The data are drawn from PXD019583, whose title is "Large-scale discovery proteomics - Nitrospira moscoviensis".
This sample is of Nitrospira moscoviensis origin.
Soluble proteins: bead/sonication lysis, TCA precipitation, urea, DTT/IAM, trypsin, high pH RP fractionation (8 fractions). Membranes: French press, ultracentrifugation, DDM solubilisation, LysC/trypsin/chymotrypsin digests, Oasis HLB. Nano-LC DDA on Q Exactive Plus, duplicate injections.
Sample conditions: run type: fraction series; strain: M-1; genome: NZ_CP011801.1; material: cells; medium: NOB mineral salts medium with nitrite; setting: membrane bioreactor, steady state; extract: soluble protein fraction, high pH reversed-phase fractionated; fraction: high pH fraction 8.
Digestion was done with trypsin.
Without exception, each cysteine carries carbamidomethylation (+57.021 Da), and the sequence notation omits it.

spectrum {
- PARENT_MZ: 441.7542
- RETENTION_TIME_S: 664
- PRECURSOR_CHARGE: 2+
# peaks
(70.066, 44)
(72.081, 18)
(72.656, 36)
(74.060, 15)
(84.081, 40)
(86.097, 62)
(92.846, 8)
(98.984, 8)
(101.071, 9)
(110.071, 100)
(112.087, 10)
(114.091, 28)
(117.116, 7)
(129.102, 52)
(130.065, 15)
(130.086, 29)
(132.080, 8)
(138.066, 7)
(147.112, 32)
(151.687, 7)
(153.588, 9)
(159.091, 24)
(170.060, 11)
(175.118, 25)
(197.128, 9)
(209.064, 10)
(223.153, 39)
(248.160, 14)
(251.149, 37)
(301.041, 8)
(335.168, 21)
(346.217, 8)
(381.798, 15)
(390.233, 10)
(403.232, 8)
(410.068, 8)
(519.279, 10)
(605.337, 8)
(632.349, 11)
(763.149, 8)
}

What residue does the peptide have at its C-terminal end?
K (lysine).

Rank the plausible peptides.
- HLLEAATK, almost certain

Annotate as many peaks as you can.
147.112,y_1
248.160,y_2
390.233,y_4
519.279,y_5
251.149,b_2
129.102,y_1-H2O
130.086,y_1-NH3
223.153,a_2
74.060,imm T
84.081,imm K-NH3
86.097,imm L/I
110.071,imm H

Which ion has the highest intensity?
At m/z 110.071 the ion is imm H, which denotes the immonium ion of histidine.